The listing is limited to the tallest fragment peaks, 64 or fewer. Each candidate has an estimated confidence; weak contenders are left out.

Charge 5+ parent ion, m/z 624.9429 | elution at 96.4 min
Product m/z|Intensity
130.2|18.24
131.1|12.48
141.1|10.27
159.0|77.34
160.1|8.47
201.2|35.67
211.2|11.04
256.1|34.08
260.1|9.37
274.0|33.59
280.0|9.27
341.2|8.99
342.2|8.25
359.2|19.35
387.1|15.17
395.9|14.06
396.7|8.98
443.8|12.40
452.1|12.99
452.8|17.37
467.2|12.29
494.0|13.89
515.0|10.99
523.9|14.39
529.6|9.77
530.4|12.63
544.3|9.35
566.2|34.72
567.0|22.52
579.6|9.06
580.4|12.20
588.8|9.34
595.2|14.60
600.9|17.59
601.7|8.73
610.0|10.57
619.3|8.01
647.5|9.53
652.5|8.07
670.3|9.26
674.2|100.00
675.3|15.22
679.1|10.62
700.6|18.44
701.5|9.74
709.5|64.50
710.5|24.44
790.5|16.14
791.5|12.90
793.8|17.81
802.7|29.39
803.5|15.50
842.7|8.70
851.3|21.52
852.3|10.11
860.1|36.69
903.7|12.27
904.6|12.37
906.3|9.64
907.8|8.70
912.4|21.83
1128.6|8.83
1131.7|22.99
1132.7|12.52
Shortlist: {"GTDIPILHTVELLDWATGGPRPEALAHLK": "99%"}
Chemical formula: C142H226N38O41 | Precursor mass error: +0.4 ppm | Matched intensity: 36% | Cleavages seen: 9 of 28 | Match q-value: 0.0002 | Taxon: Methylorubrum extorquens
Fragment ions:
674.2	y13++
709.5	y14++
860.1	y16++
566.2	y10++
256.1	b3-H2O
274.0	b3
802.7	y15++
1131.7	y10
359.2	a4
387.1	b4
1132.7	y10 M+1
260.1	y2
588.8	b11++

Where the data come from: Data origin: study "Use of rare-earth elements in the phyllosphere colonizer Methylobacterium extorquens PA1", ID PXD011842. Sample source (organism): Methylorubrum extorquens PA1. Recorded for this sample: strain: PA1; material: bacterial cells. Peptides were generated by digestion with trypsin. Fragmentation: HCD; instrument: Orbitrap Fusion. Low-resolution MS/MS; allow 0.5 m/z on fragment masses.